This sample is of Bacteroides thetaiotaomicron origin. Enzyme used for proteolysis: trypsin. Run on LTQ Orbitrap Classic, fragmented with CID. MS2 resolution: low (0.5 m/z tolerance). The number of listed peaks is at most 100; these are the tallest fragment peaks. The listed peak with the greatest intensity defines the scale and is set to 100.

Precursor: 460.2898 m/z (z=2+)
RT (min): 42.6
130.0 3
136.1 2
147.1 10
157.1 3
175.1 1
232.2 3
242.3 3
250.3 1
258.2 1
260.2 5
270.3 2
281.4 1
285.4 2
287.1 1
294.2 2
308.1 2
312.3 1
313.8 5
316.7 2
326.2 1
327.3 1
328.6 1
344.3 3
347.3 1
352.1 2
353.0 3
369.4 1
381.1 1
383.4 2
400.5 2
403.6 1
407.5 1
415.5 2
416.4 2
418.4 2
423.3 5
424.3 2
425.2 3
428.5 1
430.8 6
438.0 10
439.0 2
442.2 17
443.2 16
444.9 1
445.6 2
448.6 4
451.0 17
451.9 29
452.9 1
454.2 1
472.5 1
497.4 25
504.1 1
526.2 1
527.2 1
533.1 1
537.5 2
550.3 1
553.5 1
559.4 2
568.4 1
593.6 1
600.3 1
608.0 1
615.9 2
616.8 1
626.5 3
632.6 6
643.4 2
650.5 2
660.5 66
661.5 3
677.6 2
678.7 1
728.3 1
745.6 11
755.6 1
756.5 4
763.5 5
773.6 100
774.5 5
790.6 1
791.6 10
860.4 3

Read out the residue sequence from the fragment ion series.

Precursor (2+) at m/z 460.2898: neutral mass 918.565 Da.

y series, read from the C-terminus, starting from water plus a proton (19.018):
y1 147.1: +128.1 = K/Q
y2 260.2: +113.1 = L/I
y3 423.3: +163.1 = Y
y? 763.5: +340.2 = a gap, left open
Gap between the last y ion and the whole peptide (MH+): 156.1 = R

b series | from N-terminus | start H+ (1.007):
b2 270.3: +269.3 = a gap (could be L/I + R, in either order)
b4 497.4: +227.1 = a gap (could be A + R, or K/Q + V, or L/I + N, in either order)
b5 660.5: +163.1 = Y
b6 773.6: +113.1 = L/I
Subtracting water and the last b ion from MH+: 128.0 = K/Q

From b 270.3, y 763.5 and the neutral mass: 113.2 = L/I

These steps get as far as RL<227.1>YL(K/Q), leaving the gaps open. Each L may be isoleucine.

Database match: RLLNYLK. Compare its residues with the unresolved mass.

LN weighs 227.127, for the gap of 227.1.
Calculated mass 918.565 Da; observed 918.565 Da.

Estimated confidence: almost certain, 99%
Labelled peaks: 147.1 -> y1, 260.2 -> y2, 423.3 -> y3, 763.5 -> y6, 270.3 -> b2, 497.4 -> b4, 660.5 -> b5, 773.6 -> b6, 756.5 -> b6-NH3, 745.6 -> a6 or y6-H2O, 451.0 -> p-H2O++, 136.1 -> imm(Y), 424.3 -> y3 isotope, 661.5 -> b5 isotope, 774.5 -> b6 isotope